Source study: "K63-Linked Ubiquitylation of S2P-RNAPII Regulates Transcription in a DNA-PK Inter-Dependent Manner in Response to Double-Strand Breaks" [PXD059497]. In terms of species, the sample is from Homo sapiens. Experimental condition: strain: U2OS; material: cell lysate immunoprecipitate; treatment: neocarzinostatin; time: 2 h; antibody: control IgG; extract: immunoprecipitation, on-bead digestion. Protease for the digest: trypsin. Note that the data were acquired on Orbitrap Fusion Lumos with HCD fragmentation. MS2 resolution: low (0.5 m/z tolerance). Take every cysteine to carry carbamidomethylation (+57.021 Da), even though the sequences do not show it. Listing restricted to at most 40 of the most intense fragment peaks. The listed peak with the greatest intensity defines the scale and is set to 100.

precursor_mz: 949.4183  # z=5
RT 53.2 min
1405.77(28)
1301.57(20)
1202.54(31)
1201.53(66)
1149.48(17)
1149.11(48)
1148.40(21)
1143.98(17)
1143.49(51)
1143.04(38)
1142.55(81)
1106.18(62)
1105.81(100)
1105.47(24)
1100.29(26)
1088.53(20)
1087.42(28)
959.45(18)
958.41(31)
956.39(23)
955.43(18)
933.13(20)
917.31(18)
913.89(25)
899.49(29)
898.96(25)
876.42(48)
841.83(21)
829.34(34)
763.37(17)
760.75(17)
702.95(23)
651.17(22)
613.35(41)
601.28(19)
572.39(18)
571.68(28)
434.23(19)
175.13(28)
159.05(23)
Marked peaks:
175.13 → y1
434.23 → y3
763.37 → y6
876.42 → y7
1142.55 → y9
702.95 → y11(2+)
841.83 → y13(2+)
898.96 → y14(2+)
955.43 → y15(2+)
1105.81 → y27(3+)
613.35 → b5
829.34 → b7
958.41 → b8
1087.42 → b9
1201.53 → b10
601.28 → b10(2+)
651.17 → b11(2+)
159.05 → immonium W
959.45 → b8 13C
1088.53 → b9 13C
1202.54 → b10 13C
Suggested sequence: ERTPESEEENVEWETNRDDSDNGDINYDYVHELSLEMKR
Posterior probability: 90%
Next best: -
Mods: none; Calculated mass: 4742.0587 Da; Bond coverage: 16 of 38; Protein: Zinc finger CCCH domain-containing protein 13 (ZC3H13, Q5T200); Taxon: Homo sapiens; Order not shown by the fragments: E1-E5, S6-E7, W13-D24, Y27-D28, Y29-V30, H31-E32, S34-E36, M37-K38